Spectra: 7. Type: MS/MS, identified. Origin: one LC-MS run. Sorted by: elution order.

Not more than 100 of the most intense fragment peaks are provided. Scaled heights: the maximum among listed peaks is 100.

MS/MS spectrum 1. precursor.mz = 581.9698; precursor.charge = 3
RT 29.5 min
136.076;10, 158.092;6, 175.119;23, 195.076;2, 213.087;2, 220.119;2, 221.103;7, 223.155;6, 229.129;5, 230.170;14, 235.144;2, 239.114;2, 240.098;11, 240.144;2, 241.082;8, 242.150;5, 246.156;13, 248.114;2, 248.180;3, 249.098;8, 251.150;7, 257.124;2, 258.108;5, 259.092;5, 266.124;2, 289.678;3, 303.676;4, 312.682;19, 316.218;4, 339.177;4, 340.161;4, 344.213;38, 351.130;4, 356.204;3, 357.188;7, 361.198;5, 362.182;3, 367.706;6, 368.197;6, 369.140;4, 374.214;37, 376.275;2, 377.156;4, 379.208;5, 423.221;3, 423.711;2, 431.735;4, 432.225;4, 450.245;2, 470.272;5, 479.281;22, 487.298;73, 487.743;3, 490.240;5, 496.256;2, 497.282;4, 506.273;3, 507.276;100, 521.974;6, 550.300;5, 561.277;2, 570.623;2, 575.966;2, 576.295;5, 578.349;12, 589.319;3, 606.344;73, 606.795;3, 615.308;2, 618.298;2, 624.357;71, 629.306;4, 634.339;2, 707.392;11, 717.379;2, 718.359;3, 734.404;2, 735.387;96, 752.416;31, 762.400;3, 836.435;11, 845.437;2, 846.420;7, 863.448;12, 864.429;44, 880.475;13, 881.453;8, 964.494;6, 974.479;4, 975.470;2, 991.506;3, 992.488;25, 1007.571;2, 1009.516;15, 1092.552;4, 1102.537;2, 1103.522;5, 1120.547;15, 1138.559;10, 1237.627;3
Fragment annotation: 507.276 is b2; 735.387 is b4; 487.298 is y4; 606.344 is b3; 624.357 is y5; 864.429 is b5; 344.213 is b1; 374.214 is y3; 752.416 is y6; 992.488 is b6; 175.119 is y1; 479.281 is a2; 312.682 is y5 2+; 1120.547 is b7; 1009.516 is y8; 230.170 is whole tag; 246.156 is y2; 880.475 is y7; 863.448 is y7-NH3; 578.349 is a3; 836.435 is a5; 707.392 is a4; 240.098 is int EQ-H2O; 136.076 is Imm-Y; 1138.559 is y9; 241.082 is int EE-H2O; 251.150 is int HL; 357.188 is y3-NH3; 846.420 is b5-H2O; 368.197 is y6-NH3 2+; 158.092 is y1-NH3; 223.155 is int HL-CO; 964.494 is a6; 379.208 is int QHL; 576.295 is precursor-NH3 3+; 259.092 is int EE; 229.129 is y2-NH3; 242.150 is int LQ; 470.272 is y4-NH3; 1103.522 is b7-NH3; 258.108 is int EQ; 432.225 is y7-NH3 2+; 974.479 is b6-H2O; 629.306 is b8 2+; 316.218 is a1; 1092.552 is a7; 718.359 is b4-NH3; 356.204 is y3-H2O; 991.506 is y8-H2O; 589.319 is b3-NH3; 1237.627 is y10; 975.470 is b6-NH3; 496.256 is y8-H2O 2+; 450.245 is int HLQA; 266.124 is int QH; 257.124 is int QQ; 1102.537 is b7-H2O; 575.966 is precursor-H2O 3+; 717.379 is b4-H2O
Putative peptide: (tmt)-NYVEEQQHLQAR (confident)
Bond coverage: 11 of 11
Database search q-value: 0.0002
From protein: Ubiquinol-cytochrome c reductase complex assembly factor 5 (sloth1, Q9W3T5)

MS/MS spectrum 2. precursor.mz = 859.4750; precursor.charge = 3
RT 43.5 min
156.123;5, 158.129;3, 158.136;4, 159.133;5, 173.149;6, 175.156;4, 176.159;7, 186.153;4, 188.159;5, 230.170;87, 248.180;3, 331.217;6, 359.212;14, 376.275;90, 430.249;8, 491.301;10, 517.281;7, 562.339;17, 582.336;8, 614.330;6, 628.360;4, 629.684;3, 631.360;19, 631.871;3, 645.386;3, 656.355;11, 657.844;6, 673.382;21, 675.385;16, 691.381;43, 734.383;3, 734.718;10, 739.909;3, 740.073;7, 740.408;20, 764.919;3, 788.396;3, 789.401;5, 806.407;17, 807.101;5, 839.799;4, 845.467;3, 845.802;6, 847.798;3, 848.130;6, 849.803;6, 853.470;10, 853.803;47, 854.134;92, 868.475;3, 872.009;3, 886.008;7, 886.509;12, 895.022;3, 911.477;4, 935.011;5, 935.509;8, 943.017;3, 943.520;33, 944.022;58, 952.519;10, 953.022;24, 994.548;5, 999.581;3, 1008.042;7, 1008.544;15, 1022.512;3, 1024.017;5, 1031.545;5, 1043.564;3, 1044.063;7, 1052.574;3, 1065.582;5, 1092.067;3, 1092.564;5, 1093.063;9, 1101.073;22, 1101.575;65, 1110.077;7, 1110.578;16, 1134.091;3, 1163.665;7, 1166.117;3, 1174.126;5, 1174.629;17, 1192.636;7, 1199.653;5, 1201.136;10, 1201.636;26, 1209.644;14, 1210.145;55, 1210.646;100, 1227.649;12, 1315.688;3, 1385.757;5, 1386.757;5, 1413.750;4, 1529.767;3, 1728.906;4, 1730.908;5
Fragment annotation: 854.134 is precursor-NH3 3+ M+1; 376.275 is y1; 230.170 is whole tag; 944.022 is b14 2+ M+1; 853.803 is precursor-NH3 3+; 691.381 is y4; 943.520 is b14 2+; 1101.073 is b17 2+; 673.382 is b4; 562.339 is y3; 806.407 is y5; 675.385 is y8 2+; 1008.544 is b15 2+ M+1; 1209.644 is b10-H2O; 359.212 is b1; 1227.649 is b10; 886.509 is b13 2+ M+1; 656.355 is b4-NH3; 853.470 is precursor-H2O 3+; 491.301 is y2; 952.519 is y14 2+; 1093.063 is b17-NH3 2+ M+1; 935.509 is b14-NH3 2+ M+1; 582.336 is y6 2+; 430.249 is b2; 886.008 is b13 2+; 740.073 is y17 3+; 1163.665 is y6; 1044.063 is b16 2+ M+1; 1008.042 is b15 2+; 517.281 is b3; 657.844 is b11 2+; 614.330 is b10 2+; 331.217 is a1; 1199.653 is a10; 1386.757 is a12 M+1; 935.011 is b14-NH3 2+; 1065.582 is y16-NH3 2+; 1385.757 is a12; 1092.564 is b17-NH3 2+; 1413.750 is b12; 911.477 is b7-NH3; 788.396 is y5-H2O; 1043.564 is b16 2+; 645.386 is a4; 739.909 is y9 2+; 1092.067 is b17-H2O 2+; 631.871 is y7 2+; 868.475 is y12 2+
Putative peptide: (tmt)-EASRPASVAESVK(tmt)DEADK(tmt) (confident)
Bond coverage: 14 of 17
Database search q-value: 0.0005
From protein: Microtubule-associated protein futsch (futsch, Q9W596)

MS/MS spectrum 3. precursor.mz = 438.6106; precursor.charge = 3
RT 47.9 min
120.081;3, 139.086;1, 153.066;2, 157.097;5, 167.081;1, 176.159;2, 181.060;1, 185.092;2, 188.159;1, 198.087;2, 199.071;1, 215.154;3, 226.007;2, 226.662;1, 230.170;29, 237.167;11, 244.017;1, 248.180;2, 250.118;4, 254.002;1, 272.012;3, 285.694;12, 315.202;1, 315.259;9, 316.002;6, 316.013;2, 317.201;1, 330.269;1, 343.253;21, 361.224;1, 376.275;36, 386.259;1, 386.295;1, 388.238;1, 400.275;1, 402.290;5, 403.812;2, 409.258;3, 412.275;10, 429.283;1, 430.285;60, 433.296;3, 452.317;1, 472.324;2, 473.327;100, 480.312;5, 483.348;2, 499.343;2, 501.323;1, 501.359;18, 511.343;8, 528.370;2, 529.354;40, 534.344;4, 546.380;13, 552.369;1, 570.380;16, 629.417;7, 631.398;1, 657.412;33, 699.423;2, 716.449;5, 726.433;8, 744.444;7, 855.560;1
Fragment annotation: 473.327 is y2; 430.285 is b2; 529.354 is b3; 376.275 is y1; 657.412 is b4; 230.170 is whole tag; 343.253 is b1; 501.359 is a3; 570.380 is y3; 285.694 is y3 2+; 237.167 is y2 2+; 412.275 is b2-H2O; 315.259 is a1; 726.433 is b5-H2O; 511.343 is b3-H2O; 629.417 is a4; 744.444 is b5; 716.449 is a5; 157.097 is int SP-CO; 402.290 is a2; 185.092 is int SP; 552.369 is y3-H2O; 167.081 is int SP-H2O
Putative peptide: (tmt)-LSVQSPPK(tmt) (confident)
Bond coverage: 7 of 7
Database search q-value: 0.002
From protein: SUMO-activating enzyme subunit (Uba2, Q7KJV6)

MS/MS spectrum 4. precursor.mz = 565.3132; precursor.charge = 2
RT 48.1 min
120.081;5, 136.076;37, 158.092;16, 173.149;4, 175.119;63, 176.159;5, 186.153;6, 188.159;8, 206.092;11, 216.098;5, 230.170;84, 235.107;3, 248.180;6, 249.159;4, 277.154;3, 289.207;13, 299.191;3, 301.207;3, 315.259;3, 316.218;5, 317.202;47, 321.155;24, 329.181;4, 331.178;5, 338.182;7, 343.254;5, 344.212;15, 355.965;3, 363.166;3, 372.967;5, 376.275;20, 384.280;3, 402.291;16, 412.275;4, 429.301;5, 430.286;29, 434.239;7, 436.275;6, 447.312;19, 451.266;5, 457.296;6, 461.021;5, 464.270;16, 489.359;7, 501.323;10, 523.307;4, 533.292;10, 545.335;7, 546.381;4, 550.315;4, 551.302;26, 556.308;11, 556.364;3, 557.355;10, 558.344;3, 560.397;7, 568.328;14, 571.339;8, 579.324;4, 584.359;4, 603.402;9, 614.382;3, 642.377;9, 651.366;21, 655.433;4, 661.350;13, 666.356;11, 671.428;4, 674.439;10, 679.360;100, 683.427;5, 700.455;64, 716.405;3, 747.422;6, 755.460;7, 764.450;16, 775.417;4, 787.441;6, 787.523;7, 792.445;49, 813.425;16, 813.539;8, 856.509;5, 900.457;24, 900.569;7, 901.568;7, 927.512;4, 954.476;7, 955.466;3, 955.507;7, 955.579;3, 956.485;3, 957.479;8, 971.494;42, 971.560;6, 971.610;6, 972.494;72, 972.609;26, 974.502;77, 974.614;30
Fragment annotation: 679.360 is b4; 230.170 is whole tag; 175.119 is y1; 792.445 is b5; 317.202 is b1; 136.076 is Imm-Y; 551.302 is b3; 321.155 is y2-NH3; 651.366 is a4; 813.425 is y6; 464.270 is b2; 764.450 is a5; 158.092 is y1-NH3; 661.350 is b4-H2O; 289.207 is a1; 666.356 is y5; 556.308 is precursor-H2O 2+; 533.292 is b3-H2O; 338.182 is y2; 434.239 is y3-NH3; 955.507 is b6; 436.275 is a2; 451.266 is y3; 120.081 is Imm-F; 927.512 is a6; 523.307 is a3; 579.324 is y4; 775.417 is b5-NH3; 329.181 is int SQL; 363.166 is int FSQ
Putative peptide: (tmt)-SFSQLYR (confident)
Bond coverage: 6 of 6
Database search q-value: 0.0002
From protein: RE03785p (Ugt37D1, Q8SZD9)

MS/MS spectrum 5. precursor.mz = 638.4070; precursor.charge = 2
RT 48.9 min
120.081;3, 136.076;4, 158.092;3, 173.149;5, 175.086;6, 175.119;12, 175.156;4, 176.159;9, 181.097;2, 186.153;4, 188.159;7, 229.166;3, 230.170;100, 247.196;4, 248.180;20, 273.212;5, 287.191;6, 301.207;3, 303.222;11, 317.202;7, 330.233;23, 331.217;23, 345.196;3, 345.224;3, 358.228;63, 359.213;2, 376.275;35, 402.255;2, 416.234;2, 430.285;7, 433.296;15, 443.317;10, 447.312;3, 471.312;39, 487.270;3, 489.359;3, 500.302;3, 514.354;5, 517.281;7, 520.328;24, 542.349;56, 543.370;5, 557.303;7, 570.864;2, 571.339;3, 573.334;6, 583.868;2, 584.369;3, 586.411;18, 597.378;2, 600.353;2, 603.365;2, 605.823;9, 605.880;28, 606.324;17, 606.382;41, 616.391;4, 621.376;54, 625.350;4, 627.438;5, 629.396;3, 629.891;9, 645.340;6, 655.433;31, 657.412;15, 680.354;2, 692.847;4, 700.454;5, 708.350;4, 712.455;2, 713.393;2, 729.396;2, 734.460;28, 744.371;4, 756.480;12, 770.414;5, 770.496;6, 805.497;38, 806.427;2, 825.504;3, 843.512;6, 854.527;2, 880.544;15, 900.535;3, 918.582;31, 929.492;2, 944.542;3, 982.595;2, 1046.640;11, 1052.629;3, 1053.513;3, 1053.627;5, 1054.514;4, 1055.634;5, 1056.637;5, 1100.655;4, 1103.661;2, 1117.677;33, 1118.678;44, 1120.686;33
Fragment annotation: 230.170 is whole tag; 358.228 is b1; 542.349 is b3; 621.376 is y4; 471.312 is b2; 805.497 is y6; 376.275 is y1; 918.582 is y7; 655.433 is b4; 734.460 is y5; 520.328 is y3; 330.233 is a1; 433.296 is y2; 756.480 is b5; 443.317 is a2; 629.891 is precursor-NH3 2+; 843.512 is b6; 514.354 is a3; 627.438 is a4; 629.396 is precursor-H2O 2+; 825.504 is b6-H2O; 900.535 is b7; 603.365 is y4-H2O
Putative peptide: (tmt)-QLAITSGK(tmt) (confident)
Bond coverage: 7 of 7
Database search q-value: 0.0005

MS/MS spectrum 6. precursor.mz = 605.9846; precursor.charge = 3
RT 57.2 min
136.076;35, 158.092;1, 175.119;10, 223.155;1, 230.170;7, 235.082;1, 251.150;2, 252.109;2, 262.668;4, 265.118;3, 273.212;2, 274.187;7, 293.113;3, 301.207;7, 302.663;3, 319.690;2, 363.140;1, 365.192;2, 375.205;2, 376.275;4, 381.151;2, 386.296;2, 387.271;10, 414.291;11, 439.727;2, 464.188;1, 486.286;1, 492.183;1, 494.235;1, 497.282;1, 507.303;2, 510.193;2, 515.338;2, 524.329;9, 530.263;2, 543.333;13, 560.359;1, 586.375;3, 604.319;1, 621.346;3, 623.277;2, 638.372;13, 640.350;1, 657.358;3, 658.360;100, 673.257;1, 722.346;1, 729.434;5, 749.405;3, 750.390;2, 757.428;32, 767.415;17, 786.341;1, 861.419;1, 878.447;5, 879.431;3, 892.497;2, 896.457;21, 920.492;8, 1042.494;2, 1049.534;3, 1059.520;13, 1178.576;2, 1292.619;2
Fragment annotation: 658.360 is b4; 136.076 is Imm-Y; 757.428 is b5; 896.457 is y7; 767.415 is y6; 1059.520 is y8; 543.333 is b3; 638.372 is y5; 414.291 is b2; 175.119 is y1; 387.271 is y3; 524.329 is y4; 920.492 is b6; 301.207 is b1; 274.187 is y2; 230.170 is whole tag; 878.447 is y7-H2O; 729.434 is a5; 262.668 is y4 2+; 879.431 is y7-NH3; 1049.534 is b7; 265.118 is int YE-CO; 293.113 is int YE; 749.405 is y6-H2O; 621.346 is y5-NH3; 750.390 is y6-NH3; 252.109 is int NH; 1042.494 is y8-NH3; 381.151 is int ENH; 439.727 is y7-H2O 2+; 273.212 is a1; 251.150 is int HL; 510.193 is int EENH; 1178.576 is b8; 892.497 is a6; 386.296 is a2; 365.192 is int NHL; 530.263 is y8 2+; 1292.619 is b9; 515.338 is a3; 507.303 is y4-NH3; 319.690 is y5 2+; 375.205 is y6-H2O 2+; 363.140 is int ENH-H2O; 494.235 is int ENHL; 158.092 is y1-NH3; 640.350 is b4-H2O; 223.155 is int HL-CO
Putative peptide: (tmt)-ALEDVYEENHLVR (confident)
Bond coverage: 12 of 12
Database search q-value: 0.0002

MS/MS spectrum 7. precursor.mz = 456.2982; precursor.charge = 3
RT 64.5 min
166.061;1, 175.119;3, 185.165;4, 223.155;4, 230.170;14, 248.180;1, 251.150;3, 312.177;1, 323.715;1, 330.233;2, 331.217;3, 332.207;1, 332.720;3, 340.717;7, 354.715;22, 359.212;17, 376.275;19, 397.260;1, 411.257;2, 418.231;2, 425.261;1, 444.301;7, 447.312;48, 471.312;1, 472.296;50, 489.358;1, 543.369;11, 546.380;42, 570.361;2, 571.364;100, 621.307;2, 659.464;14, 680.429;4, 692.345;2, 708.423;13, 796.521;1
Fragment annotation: 571.364 is b3; 472.296 is b2; 447.312 is y2; 546.380 is y3; 354.715 is b4 2+; 376.275 is y1; 359.212 is b1; 659.464 is y4; 230.170 is whole tag; 708.423 is b4; 543.369 is a3; 444.301 is a2; 680.429 is a4; 223.155 is int HL-CO; 251.150 is int HL; 331.217 is a1; 330.233 is y4 2+; 411.257 is b5 2+; 796.521 is y5
Putative peptide: (tmt)-ELVHLVAK(tmt) (confident)
Bond coverage: 7 of 7
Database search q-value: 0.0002

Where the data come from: Sampled organism(s): Drosophila melanogaster. Sample conditions: run type: fraction series; strain: w1118; material: thorax (skeletal muscle), male; mixed conditions: age 1 week and 8 weeks; fraction: 2. Cleaved with trypsin. Instrument: Orbitrap Fusion (fragmentation by HCD).